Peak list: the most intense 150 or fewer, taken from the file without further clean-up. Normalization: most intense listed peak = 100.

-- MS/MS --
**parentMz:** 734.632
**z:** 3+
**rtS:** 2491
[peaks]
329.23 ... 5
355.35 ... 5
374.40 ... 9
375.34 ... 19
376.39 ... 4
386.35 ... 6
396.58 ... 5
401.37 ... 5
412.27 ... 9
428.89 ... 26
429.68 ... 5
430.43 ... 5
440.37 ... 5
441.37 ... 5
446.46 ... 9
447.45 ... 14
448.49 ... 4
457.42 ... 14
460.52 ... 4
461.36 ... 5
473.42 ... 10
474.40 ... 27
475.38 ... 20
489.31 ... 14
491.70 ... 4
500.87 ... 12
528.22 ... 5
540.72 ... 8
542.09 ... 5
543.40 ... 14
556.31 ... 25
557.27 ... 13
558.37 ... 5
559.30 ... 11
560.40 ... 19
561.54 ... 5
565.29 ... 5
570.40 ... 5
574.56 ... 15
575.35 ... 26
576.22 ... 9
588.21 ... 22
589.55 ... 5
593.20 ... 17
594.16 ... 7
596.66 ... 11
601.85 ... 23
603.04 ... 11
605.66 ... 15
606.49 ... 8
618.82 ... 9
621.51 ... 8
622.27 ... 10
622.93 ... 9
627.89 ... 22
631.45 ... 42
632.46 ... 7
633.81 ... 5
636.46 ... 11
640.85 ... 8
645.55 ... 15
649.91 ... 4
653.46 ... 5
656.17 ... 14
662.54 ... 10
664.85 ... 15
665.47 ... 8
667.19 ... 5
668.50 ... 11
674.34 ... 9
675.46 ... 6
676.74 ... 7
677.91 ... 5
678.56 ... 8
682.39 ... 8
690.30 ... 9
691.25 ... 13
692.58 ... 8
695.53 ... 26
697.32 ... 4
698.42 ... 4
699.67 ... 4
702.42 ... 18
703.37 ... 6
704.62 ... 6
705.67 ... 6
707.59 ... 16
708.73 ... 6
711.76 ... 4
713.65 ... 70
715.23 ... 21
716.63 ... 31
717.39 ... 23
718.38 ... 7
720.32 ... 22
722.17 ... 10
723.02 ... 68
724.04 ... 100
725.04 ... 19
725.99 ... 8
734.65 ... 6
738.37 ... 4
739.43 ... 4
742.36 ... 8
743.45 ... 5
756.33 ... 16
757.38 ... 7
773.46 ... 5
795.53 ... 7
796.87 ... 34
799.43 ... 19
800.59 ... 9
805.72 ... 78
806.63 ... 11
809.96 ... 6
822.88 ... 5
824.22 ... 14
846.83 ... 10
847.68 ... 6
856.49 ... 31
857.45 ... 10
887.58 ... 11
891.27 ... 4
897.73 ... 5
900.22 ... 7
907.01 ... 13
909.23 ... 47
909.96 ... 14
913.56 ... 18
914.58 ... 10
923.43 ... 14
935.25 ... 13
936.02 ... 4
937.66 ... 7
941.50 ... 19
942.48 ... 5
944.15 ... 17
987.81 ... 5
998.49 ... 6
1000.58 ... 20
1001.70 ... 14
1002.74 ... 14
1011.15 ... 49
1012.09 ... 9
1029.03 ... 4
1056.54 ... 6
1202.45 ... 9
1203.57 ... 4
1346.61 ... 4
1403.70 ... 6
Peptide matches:
* GGGGSGGYYGQGGM[+15.9949]SGGGWR[+14.0157]GM[+15.9949]Y (99%)
Molecular formula: C92H128N28O32S2; Intensity explained: 40%; Protein: Heterogeneous nuclear ribonucleoprotein H3 (HNRNPH3, P31942); Position in protein: 324-346; Species: Homo sapiens; Observed mass: 2200.874 Da
Annotation: y2 = 329.23 | y3 = 386.35 | y4 = 556.31 | y5 = 742.36 | y6 = 799.43 | y7 = 856.49 | y7^2 = 428.89 | y8 = 913.56 | y8^2 = 457.42 | y9 = 1000.58 | y10^2 = 574.56 | y12^2 = 631.45 | y13^2 = 695.53 | y14^2 = 724.04 | y15^2 = 805.72 | y18^2 = 944.15 | b9 = 756.33 | b11 = 941.50 | b12 = 998.49 | b14 = 1202.45 | b14^2 = 601.85 | b15^2 = 645.55 | b16 = 1346.61 | b17 = 1403.70 | b17^2 = 702.42 | b19^2 = 824.22 | b20^2 = 909.23 | b21^2 = 937.66 | b22^2 = 1011.15 | b7-18 = 412.27 | b8-18 = 575.35 | b9-18 = 738.37 | b8-18 13C = 576.22 | y5 13C = 743.45 | b9 13C = 757.38 | y6 13C = 800.59 | y7 13C = 857.45 | y8 13C = 914.58 | b11 13C = 942.48 | y9 13C = 1001.70 | b14 13C = 1203.57

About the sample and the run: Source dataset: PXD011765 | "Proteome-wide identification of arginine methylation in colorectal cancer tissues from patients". This one is from Homo sapiens. Sample details: material: colon tumour tissue, pooled from 10 patients; clinical group: colorectal cancer stage II and III. The peptides result from digestion with trypsin. Precursors were fragmented using CID; instrument: LTQ Orbitrap Velos. Fragment masses are of low resolution, good to about 0.5 m/z.